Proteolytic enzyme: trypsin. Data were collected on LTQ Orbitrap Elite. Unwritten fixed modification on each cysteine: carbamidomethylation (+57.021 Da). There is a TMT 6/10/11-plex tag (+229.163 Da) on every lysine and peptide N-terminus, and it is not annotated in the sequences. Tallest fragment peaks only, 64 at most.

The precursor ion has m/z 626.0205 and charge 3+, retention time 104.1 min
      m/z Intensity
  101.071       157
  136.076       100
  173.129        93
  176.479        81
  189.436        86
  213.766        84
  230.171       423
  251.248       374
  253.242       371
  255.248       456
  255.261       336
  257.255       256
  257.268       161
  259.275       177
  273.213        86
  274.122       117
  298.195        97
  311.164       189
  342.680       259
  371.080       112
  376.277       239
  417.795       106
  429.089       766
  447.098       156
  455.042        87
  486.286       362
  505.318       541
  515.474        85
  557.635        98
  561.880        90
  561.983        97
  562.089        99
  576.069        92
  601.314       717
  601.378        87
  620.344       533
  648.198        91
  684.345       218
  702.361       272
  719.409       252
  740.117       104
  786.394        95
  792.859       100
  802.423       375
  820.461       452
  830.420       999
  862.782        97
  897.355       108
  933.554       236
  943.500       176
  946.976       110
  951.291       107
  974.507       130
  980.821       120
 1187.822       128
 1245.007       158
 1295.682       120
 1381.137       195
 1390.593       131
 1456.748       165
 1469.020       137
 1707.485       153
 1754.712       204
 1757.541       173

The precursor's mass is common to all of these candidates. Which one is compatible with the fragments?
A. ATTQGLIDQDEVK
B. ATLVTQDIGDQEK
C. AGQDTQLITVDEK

Candidate C. How many b and y ions does each candidate match? 2 for A, 2 for B and 10 for C.

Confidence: very high, 99%
Ions assigned:
376.277 y1
505.318 y2
620.344 y3
719.409 y4
820.461 y5
486.286 b3
601.314 b4
702.361 b5
830.420 b6
943.500 b7
684.345 b5-H2O
273.213 a1
802.423 a6
101.071 Imm-Q
230.171 cleaved tag